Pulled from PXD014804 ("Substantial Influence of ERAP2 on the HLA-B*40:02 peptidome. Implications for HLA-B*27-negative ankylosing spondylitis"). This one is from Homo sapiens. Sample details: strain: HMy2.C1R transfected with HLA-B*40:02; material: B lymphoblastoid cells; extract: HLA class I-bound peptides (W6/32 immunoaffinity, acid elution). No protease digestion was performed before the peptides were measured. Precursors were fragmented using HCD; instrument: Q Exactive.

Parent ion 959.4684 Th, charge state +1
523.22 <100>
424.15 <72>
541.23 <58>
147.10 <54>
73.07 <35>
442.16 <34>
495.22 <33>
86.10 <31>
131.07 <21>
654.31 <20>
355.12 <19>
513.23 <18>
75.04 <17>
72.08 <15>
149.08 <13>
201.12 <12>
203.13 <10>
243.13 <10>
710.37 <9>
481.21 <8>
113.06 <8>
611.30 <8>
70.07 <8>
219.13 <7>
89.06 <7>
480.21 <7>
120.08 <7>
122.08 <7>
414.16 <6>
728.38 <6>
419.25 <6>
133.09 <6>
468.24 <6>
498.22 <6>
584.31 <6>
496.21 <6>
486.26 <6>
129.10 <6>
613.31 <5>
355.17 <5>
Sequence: (pyro)-QENSVLSSL
Match confidence: near certain
Modified residues: cyclisation to pyroglutamate on the N-terminus; Molecular formula: C40H66N10O17; Monoisotopic mass: 958.4607 Da; Matched intensity: 56%; Cleavages seen: 5 of 8; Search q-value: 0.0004; Protein match: Renin receptor (ATP6AP2, O75787); Location: 160-168; Measured neutral mass: 958.461 Da; Residues the ladder does not order: Q1-N3, S8-L9
Ions assigned:
219.13: y(2)
419.25: y(4)
355.12: b(3)
442.16: b(4)
541.23: b(5)
654.31: b(6)
201.12: y(2)-H2O
424.15: b(4)-H2O
523.22: b(5)-H2O
414.16: a(4)
513.23: a(5)
72.08: imm. V
86.10: imm. L/I